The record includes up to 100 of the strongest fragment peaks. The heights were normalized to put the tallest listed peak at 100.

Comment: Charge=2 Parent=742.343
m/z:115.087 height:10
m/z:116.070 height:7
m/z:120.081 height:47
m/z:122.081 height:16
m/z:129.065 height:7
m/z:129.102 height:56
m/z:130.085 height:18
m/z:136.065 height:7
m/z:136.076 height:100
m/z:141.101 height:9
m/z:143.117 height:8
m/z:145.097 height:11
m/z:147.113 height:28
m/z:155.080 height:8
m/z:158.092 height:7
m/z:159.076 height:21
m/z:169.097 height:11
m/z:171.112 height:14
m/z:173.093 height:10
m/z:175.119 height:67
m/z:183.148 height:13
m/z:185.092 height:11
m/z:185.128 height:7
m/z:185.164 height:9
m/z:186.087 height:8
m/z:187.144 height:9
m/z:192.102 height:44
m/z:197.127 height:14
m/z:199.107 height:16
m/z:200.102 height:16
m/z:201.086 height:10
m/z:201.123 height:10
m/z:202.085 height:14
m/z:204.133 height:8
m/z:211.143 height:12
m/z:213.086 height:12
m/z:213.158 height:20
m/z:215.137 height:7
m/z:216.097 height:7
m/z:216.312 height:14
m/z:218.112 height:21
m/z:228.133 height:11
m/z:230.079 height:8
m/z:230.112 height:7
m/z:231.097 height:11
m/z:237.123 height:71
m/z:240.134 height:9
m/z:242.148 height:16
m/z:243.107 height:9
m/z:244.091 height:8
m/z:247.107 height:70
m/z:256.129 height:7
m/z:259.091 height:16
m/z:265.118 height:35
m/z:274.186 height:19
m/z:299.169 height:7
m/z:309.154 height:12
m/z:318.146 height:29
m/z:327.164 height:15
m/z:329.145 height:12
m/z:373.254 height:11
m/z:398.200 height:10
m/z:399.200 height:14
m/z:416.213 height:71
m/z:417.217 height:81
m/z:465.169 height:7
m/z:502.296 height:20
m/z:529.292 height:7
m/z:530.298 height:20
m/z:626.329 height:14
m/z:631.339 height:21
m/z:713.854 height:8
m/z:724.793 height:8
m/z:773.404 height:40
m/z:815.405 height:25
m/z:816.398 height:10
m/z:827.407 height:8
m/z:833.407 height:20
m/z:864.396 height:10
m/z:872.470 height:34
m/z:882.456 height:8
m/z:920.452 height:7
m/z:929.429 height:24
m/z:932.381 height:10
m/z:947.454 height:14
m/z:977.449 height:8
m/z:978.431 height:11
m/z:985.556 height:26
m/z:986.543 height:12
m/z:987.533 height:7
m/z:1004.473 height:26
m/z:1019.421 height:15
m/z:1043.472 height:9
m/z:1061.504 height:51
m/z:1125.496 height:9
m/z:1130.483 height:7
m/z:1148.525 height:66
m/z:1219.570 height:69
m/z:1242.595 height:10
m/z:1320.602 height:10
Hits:
1. YTASGGNW(+15.99)EEVVR (confidence 90%)
Modifications: oxidation on W8
Chemical formula: C64H94N18O23
Theoretical neutral mass: 1482.6739 Da
Explained intensity: 47%
Bonds covered: 12 of 12
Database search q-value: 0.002
Source protein: Pyruvate carboxylase (PANT1444_LOCUS3709, A0A7S0HFK9)
Position in protein: 427-439
Residues the ladder does not order: none
Assignments: 136.076 -> imm Y | 145.097 -> int(TA-28) | 155.080 -> int(TA-18) | 158.092 -> y1-17 | 159.076 -> int(AS) | 173.093 -> int(TA) | 175.119 -> y1 | 216.097 -> int(ASG) | 231.097 -> int(EE-28) | 237.123 -> a2 | 247.107 -> b2-18 | 259.091 -> int(EE) | 265.118 -> b2 | 274.186 -> y2 | 318.146 -> b3-18 | 373.254 -> y3 | 417.217 -> y6^2 | 502.296 -> y4 | 631.339 -> y5 | 815.405 -> y6-18 | 816.398 -> y6-17 | 833.407 -> y6 | 947.454 -> y7 | 1004.473 -> y8 | 1043.472 -> y9-18 | 1061.504 -> y9 | 1148.525 -> y10 | 1219.570 -> y11 | 1320.602 -> y12

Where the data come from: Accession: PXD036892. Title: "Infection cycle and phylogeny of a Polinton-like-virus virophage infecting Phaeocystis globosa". Protein cleavage by trypsin. MS/MS fragmentation: HCD.